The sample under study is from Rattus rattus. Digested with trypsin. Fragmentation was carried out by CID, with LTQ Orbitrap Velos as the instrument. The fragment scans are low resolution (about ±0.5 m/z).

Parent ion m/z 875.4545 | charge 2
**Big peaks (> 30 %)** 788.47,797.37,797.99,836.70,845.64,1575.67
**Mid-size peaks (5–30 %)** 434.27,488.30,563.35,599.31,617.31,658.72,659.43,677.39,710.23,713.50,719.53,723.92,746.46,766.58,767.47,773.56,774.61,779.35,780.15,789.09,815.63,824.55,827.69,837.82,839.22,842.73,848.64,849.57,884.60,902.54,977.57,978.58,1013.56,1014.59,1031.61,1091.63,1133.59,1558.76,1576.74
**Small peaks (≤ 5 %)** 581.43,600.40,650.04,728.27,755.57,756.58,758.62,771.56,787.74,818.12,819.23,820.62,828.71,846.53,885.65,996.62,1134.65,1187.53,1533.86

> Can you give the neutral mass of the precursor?
Using (m/z − 1.00728) × 2, the mass is 1748.894 Da.

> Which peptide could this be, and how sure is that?
1) [+304.2054]-EEREEREALER, 0.99

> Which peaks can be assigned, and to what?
{"434.27": "b1", "488.30": "y4", "563.35": "b2", "599.31": "y5-H2O", "617.31": "y5", "719.53": "b3", "755.57": "y6-H2O", "773.56": "y6", "788.47": "b10^2+", "820.62": "a4", "848.64": "b4", "849.57": "b4 13C", "884.60": "y7-H2O", "902.54": "y7", "977.57": "b5", "978.58": "b5 13C", "1013.56": "y8-H2O", "1031.61": "y8", "1133.59": "b6", "1134.65": "b6 13C", "1187.53": "y9", "1558.76": "b10-NH3", "1575.67": "b10", "1576.74": "b10 13C"}

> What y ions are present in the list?
y4, y5, y6, y7, y8 and y9.

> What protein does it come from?
UBX domain-containing protein 1 (Ubxn1, Q499N6, Rattus norvegicus), residues 110 to 120.

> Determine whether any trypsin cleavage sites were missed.
Yes, 2: after R3 and R6.